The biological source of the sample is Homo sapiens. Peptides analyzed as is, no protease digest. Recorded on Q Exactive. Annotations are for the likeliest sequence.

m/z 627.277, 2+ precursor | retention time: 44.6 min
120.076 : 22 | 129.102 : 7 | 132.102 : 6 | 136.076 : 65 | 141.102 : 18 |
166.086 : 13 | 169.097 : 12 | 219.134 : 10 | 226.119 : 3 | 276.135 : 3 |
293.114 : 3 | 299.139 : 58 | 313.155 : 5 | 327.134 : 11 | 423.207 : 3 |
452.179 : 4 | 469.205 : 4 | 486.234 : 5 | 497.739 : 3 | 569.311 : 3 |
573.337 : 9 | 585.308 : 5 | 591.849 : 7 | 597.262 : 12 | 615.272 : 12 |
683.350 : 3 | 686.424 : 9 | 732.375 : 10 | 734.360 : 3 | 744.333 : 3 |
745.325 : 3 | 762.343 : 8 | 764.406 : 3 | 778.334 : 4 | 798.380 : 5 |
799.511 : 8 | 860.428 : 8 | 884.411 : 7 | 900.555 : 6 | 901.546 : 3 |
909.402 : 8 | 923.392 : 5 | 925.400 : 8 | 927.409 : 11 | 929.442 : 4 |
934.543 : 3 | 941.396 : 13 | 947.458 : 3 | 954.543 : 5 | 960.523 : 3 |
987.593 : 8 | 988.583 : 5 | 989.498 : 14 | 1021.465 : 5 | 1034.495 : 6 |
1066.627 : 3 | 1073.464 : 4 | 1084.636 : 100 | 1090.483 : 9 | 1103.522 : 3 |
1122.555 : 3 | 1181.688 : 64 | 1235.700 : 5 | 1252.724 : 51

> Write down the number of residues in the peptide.
Residues: 9.

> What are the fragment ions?
166.09 = y1 +F, 313.16 = y2 +F, 569.31 = y4 +KQ, 683.35 = y5 +N, 798.38 = y6 +D, 1090.48 = y8 +YE, 327.13 = b2 +YY, 941.40 = b7, 909.40 = y7-H2O, 1073.46 = y8-NH3, 923.39 = b7-H2O, 299.14 = a2, 486.23 = internal-DNKQ, 136.08 = immonium Y

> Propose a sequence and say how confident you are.
#1 YYEDNKQFF | very strong

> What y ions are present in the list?
y1, y2, y4, y5, y6 and y8.